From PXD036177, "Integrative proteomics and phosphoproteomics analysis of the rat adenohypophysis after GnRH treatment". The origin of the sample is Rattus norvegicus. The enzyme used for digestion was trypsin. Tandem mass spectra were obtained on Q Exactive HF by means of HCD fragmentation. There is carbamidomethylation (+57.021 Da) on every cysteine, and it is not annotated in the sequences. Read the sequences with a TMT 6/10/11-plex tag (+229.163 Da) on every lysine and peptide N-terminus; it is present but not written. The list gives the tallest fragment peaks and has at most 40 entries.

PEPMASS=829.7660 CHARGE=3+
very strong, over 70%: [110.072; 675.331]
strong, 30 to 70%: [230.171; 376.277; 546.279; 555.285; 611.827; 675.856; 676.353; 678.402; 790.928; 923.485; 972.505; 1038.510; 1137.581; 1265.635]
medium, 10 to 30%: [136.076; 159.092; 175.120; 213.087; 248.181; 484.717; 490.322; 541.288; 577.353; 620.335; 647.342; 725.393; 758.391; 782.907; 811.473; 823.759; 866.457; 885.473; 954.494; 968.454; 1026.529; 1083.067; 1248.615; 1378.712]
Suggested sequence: DCGIPLSHLQVDGGMTSNK
Posterior probability: 0.99
Mods: only the fixed ones; Chemical formula: C99[13C]8H177N27[15N]2O34S2; Monoisotopic mass: 2486.2663 Da; Error: +4.0 ppm; Species: Rattus norvegicus; Neutral mass: 2486.276 Da; Order not fixed by the main ion series: D1-I4, P5-L6, G14-M15
Peak assignments: immonium H = 110.072, b4 = 675.331, b10++ iso1 = 676.353, b10++ = 675.856, y8 = 1038.510, y7 = 923.485, b7 = 972.505, b8++ = 555.285, y9 = 1137.581, b9++ = 611.827, b8-H2O++ = 546.279, cleaved tag = 230.171, y10 = 1265.635, y1 = 376.277, y4 = 678.402, b6 = 885.473, b11++ = 725.393, b12++ = 782.907, b7-H2O = 954.494, y3 = 577.353, y6 = 866.457, y11 = 1378.712, y12++ = 758.391, precursor-H2O+++ = 823.759, y10-NH3 = 1248.615, y2 = 490.322, a4 = 647.342